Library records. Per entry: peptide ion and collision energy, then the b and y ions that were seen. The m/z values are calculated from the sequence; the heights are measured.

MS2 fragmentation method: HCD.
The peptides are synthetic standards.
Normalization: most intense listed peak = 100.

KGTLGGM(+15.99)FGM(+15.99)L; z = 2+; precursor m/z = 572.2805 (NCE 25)
1. 132.102  15 = y1
2. 186.124  2 = b2
3. 279.137  29 = y2
4. 287.171  4 = b3
5. 331.171  4 = b7++
6. 336.159  13 = y3
7. 400.255  14 = b4
8. 404.705  8 = b8++
9. 433.215  79 = b9++
10. 457.277  6 = b5
11. 483.227  11 = y4
12. 506.733  100 = b10++
13. 514.298  5 = b6
14. 630.263  2 = y5
15. 661.334  18 = b7
16. 687.284  3 = y6
17. 744.305  6 = y7
18. 808.402  19 = b8
19. 857.390  2 = y8
20. 865.424  53 = b9
21. 1012.459  23 = b10

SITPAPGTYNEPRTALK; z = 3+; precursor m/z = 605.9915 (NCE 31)
1. 147.113  5 = y1
2. 201.123  29 = b2
3. 260.197  2 = y2
4. 302.171  11 = b3
5. 343.221  4 = y6++
6. 546.296  1 = y9++
7. 596.820  3 = y10++
8. 625.330  7 = y11++
9. 673.857  100 = y12++
10. 685.436  11 = y6
11. 709.375  16 = y13++
12. 757.902  16 = y14++
13. 808.426  8 = y15++
14. 814.478  2 = y7
15. 928.521  4 = y8
16. 1091.584  3 = y9
17. 1192.632  1 = y10
18. 1249.654  3 = y11
19. 1346.706  5 = y12

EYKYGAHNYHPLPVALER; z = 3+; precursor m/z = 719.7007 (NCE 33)
1. 175.119  21 = y1
2. 342.706  17 = y6++
3. 417.246  6 = y3
4. 482.220  2 = b8++
5. 488.283  8 = y4
6. 584.271  7 = b4
7. 632.281  3 = b10++
8. 654.857  5 = y11++
9. 684.404  79 = y6
10. 723.386  10 = y12++
11. 758.905  2 = y13++
12. 787.415  25 = y14++
13. 797.488  9 = y7
14. 868.947  27 = y15++
15. 894.541  100 = y8
16. 932.995  12 = y16++
17. 1031.600  18 = y9
18. 1126.495  2 = b9
19. 1194.663  8 = y10
20. 1308.706  7 = y11

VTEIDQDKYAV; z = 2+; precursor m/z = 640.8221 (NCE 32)
1. 118.086  52 = y1
2. 189.123  46 = y2
3. 201.123  100 = b2
4. 330.166  43 = b3
5. 480.282  30 = y4
6. 546.764  10 = b9++
7. 558.277  12 = b5
8. 595.309  27 = y5
9. 723.367  24 = y6
10. 801.362  17 = b7
11. 838.394  94 = y7
12. 929.457  24 = b8
13. 951.478  54 = y8
14. 1080.521  40 = y9
15. 1092.521  33 = b9
16. 1163.558  14 = b10
17. 1181.568  23 = y10

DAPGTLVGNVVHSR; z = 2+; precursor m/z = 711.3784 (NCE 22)
1. 618.346  25 = y12++
2. 653.865  3 = y13++
3. 654.346  2 = b7
4. 711.390  100 = y6
5. 768.411  3 = y7
6. 867.480  3 = y8
7. 980.564  1 = y9

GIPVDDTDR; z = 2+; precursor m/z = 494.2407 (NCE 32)
1. 171.113  5 = b2
2. 175.119  12 = y1
3. 391.194  13 = y3
4. 409.188  100 = y7++
5. 506.221  15 = y4
6. 621.247  85 = y5
7. 720.316  42 = y6
8. 817.369  42 = y7

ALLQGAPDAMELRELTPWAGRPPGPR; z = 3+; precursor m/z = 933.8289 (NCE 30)
1. 185.128  67 = b2
2. 298.213  33 = b3
3. 426.271  17 = b4
4. 523.299  33 = y5
5. 545.799  17 = y10++
6. 652.865  17 = y12++
7. 1017.539  50 = y18++
8. 1123.579  100 = y20++
9. 1139.094  17 = b21++
10. 1187.608  83 = y22++
11. 1251.637  33 = y23++
12. 1308.179  17 = y24++

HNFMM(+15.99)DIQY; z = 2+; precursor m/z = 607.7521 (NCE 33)
1. 182.081  34 = y1
2. 252.109  17 = b2
3. 265.613  2 = b4++
4. 310.140  10 = y2
5. 339.130  17 = b5++
6. 396.644  11 = b6++
7. 399.178  15 = b3
8. 530.218  30 = b4
9. 677.253  19 = b5
10. 792.280  100 = b6
11. 905.364  26 = b7
12. 1033.423  7 = b8

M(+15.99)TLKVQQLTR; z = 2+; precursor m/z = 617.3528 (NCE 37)
1. 175.119  24 = y1
2. 249.090  27 = b2
3. 276.167  8 = y2
4. 362.174  11 = b3
5. 389.251  6 = y3
6. 436.769  19 = y7++
7. 493.311  12 = y8++
8. 517.309  15 = y4
9. 543.835  5 = y9++
10. 589.338  2 = b5
11. 645.368  57 = y5
12. 744.436  100 = y6
13. 872.531  63 = y7
14. 985.615  33 = y8
15. 1086.663  8 = y9

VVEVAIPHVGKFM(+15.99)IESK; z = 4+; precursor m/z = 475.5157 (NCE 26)
1. 147.113  3 = y1
2. 199.144  23 = b2
3. 234.145  9 = y2
4. 328.187  4 = b3
5. 397.878  2 = y10+++
6. 430.229  16 = y11+++
7. 467.923  3 = y12+++
8. 475.264  21 = b13+++
9. 476.271  31 = y4
10. 478.250  3 = y8++
11. 491.603  3 = y13+++
12. 524.625  5 = y14+++
13. 567.640  1 = y15+++
14. 596.313  9 = y10++
15. 623.307  1 = y5
16. 644.840  100 = y11++
17. 701.382  8 = y12++
18. 736.900  28 = y13++
19. 770.375  2 = y6
20. 786.434  13 = y14++
21. 850.956  3 = y15++
22. 955.492  5 = y8
23. 1054.560  4 = y9